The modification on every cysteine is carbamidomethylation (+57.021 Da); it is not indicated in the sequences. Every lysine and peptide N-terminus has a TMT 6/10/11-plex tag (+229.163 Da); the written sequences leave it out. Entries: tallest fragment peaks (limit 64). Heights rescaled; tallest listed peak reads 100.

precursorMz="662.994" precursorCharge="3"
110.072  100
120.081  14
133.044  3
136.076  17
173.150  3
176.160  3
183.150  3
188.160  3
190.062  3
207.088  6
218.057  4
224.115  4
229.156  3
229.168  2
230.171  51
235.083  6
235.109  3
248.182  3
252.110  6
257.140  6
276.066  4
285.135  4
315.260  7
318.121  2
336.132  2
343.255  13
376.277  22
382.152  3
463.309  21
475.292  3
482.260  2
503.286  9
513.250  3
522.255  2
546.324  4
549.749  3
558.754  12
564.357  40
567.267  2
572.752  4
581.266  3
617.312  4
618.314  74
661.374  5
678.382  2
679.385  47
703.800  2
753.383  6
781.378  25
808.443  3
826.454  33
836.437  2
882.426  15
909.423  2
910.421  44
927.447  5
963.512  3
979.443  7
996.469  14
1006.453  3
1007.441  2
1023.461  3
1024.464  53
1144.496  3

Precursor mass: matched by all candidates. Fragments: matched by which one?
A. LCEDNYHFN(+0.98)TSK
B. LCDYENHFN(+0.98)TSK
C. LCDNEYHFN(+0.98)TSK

Choose B, LCDYENHFN(+0.98)TSK. Series b and y, matched ions: 11 for A, 14 for B and 12 for C.

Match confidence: 0.99
Assigned peaks:
* 110.072 = immonium H
* 618.314 = b3
* 1024.464 = b6
* 230.171 = intact tag
* 679.385 = y4
* 910.421 = b5
* 564.357 = y3
* 826.454 = y5
* 781.378 = b4
* 376.277 = y1
* 463.309 = y2
* 136.076 = immonium Y
* 882.426 = a5
* 120.081 = immonium F
* 996.469 = a6
* 343.255 = b1
* 503.286 = b2
* 315.260 = a1
* 257.140 = internal HF-28
* 753.383 = a4
* 252.110 = internal NH
* 661.374 = y4-18
* 224.115 = internal NH-28
* 285.135 = internal HF
* 572.752 = b7-17^2
* 276.066 = internal CD
* 581.266 = b7^2
* 133.044 = immonium C(cam)
* 963.512 = y6
* 1144.496 = b7-17
* 808.443 = y5-18
* 475.292 = a2
* 1006.453 = b6-18
* 1007.441 = b6-17
* 703.800 = b9-17^2
* 482.260 = y6^2